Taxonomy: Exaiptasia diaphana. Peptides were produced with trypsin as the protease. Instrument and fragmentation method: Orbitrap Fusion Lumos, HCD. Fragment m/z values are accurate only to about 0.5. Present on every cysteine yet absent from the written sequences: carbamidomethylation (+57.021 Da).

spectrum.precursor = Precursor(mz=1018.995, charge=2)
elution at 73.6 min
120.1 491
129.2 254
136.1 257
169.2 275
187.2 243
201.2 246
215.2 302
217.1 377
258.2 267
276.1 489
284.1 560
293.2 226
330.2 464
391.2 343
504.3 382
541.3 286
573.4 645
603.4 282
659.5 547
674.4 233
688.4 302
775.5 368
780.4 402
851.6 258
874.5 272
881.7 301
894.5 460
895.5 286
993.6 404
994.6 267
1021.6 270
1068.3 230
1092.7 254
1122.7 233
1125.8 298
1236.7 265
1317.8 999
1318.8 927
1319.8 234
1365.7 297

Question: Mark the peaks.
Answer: 120.1 F immonium; 129.2 y1-H2O; 258.2 b3-H2O or y2-H2O; 276.1 y2 or b3; 391.2 y3; 504.3 y4; 541.3 b6-H2O; 603.4 y5; 674.4 y6; 775.5 y7; 874.5 y8; 881.7 y16++; 1021.6 y9; 1122.7 y10; 1236.7 y11; 1365.7 y12

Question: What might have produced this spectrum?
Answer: MGSPADIENTFVTAVIDEK
P(correct): 99%
Alternatives: none found

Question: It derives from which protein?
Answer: Multifunctional fusion protein (A0A913YAU2), residues 368 to 386.

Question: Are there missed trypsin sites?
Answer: No site was missed.